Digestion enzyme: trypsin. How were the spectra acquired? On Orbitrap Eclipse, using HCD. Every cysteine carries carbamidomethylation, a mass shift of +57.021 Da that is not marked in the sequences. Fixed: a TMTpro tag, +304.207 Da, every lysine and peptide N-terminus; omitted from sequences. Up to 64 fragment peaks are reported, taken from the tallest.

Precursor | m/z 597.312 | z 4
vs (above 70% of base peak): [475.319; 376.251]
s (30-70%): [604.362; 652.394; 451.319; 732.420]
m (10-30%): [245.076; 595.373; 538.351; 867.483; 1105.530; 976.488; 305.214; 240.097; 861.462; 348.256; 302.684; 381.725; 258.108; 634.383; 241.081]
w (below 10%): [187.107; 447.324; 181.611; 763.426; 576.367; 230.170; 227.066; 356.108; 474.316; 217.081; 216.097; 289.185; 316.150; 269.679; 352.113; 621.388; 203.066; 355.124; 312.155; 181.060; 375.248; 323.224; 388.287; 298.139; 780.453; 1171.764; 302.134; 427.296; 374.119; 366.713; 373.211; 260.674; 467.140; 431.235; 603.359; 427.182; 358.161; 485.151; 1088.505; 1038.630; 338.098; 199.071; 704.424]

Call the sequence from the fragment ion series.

Given a precursor m/z of 597.312 and a charge of 4+, the neutral mass equals 2385.219 Da.

Start at 19.018 (water plus a proton) and follow the y series from the C-terminus:
y1 451.319: +432.301 = K(+304.21)
y2 538.351: +87.032 = S
y3 595.373: +57.022 = G
y4 652.394: +57.021 = G
y5 780.453: +128.059 = Q
y6 867.483: +87.030 = S
The last y ion falls 1518.74 short of MH+, which corresponds to a stretch that the mass alone does not identify

b series | from N-terminus | start H+ (1.007):
b1 376.251: +375.244 = A with the terminal +304.21
b2 475.319: +99.068 = V
b3 604.362: +129.043 = E
b4 732.420: +128.058 = Q
b5 861.462: +129.042 = E
b6 976.488: +115.026 = D
b7 1105.530: +129.042 = E

Given the precursor mass, the b ion at 1105.530 and the y ion at 867.483 break bonds that are 414.22 apart: a stretch that the mass alone does not identify

Putting the steps together: AVEQEDE<gap 414.22>SQGGSK. This is not a full sequence.

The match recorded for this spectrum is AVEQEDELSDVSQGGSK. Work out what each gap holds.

LSDV accounts for the 414.22 gap (calc. 414.211).
Total: 2385.216 Da calculated, 2385.219 Da from the precursor.

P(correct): 99%
What each peak is:
- internal-VS, 187.107
- internal-SD, 203.066
- internal-SQ, 216.097
- internal-ED-CO, 217.081
- internal-ED-H2O, 227.066
- internal-EQ-H2O, 240.097
- internal-ED, 245.076
- internal-EQ, 258.108
- y2-H2O++, 260.674
- y2++, 269.679
- y3-H2O++, 289.185
- internal-LSD-H2O, 298.139
- internal-SDV, 302.134
- intact tag, 305.214
- internal-LSD, 316.150
- a1+, 348.256
- internal-EDE-H2O, 356.108
- internal-DEL, 358.161
- internal-EDE, 374.119
- b1+, 376.251
- y5-H2O++, 381.725
- a2+, 447.324
- y1+, 451.319
- b2+, 475.319
- y2+, 538.351
- a3+, 576.367
- y3+, 595.373
- b3+, 604.362
- y4-H2O+, 634.383
- y4+, 652.394
- a4+, 704.424
- b4+, 732.420
- y5-NH3+, 763.426
- y5+, 780.453
- b5+, 861.462
- y6+, 867.483
- b6+, 976.488
- b7-NH3+, 1088.505
- b7+, 1105.530